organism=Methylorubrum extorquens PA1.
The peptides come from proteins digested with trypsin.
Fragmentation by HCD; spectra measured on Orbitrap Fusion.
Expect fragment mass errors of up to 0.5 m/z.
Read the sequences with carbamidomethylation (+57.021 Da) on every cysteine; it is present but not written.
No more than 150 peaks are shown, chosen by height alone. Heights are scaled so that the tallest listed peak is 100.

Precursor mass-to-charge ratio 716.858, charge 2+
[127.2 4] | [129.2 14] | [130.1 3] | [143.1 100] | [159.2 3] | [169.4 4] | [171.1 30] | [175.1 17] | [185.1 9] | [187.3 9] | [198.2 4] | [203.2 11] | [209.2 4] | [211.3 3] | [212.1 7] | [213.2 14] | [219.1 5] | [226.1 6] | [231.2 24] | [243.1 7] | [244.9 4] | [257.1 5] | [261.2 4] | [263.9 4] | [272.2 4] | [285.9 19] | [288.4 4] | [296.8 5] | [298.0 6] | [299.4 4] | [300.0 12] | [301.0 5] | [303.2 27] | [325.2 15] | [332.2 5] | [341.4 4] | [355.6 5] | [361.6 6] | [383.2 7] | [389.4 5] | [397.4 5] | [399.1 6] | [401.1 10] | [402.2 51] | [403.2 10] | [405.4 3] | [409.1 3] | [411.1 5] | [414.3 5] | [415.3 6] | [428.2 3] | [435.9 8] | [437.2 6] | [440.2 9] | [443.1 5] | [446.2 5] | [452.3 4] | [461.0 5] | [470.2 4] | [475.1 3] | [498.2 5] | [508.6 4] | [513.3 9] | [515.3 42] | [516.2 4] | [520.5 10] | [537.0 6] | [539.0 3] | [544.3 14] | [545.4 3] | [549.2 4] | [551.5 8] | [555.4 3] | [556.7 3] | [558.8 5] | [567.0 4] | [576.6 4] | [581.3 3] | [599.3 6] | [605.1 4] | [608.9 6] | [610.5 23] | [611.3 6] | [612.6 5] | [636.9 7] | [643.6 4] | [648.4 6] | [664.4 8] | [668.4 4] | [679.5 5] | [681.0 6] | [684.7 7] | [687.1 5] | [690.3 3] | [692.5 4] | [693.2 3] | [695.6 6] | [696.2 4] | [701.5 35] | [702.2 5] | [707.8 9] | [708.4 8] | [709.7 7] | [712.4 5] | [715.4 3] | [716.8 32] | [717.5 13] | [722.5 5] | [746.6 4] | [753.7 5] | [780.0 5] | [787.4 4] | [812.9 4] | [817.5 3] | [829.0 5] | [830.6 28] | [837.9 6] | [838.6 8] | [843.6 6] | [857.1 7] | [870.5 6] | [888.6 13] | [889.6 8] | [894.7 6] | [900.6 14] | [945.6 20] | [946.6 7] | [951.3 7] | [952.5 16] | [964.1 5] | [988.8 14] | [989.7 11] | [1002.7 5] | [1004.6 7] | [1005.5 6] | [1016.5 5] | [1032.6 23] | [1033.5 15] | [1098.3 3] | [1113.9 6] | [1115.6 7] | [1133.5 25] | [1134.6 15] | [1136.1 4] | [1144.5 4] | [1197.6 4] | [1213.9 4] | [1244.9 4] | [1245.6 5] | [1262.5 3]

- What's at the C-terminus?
  Arginine (R).

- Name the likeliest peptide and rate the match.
  GIETSDEWIVQR
Estimated confidence: 99%
Other candidates: none found

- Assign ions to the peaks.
    143.1 a2
  159.2 imm. W
  171.1 b2
  175.1 y1
  272.2 a3
  300.0 b3
  303.2 y2
  383.2 b4-H2O
  401.1 b4
  402.2 y3
  403.2 y3 isotope
  470.2 b5-H2O
  515.3 y4
  516.2 y4 isotope
  701.5 y5
  707.8 prec-H2O++
  830.6 y6
  945.6 y7
  946.6 y7 isotope
  1032.6 y8
  1033.5 y8 isotope
  1115.6 y9-H2O
  1133.5 y9
  1134.6 y9 isotope
  1262.5 y10

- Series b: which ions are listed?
  b2, b3 and b4.

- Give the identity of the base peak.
  m/z 143.1, ion a2, the first 2 residues (GI), charge 1+, minus CO.

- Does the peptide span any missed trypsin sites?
  None were missed.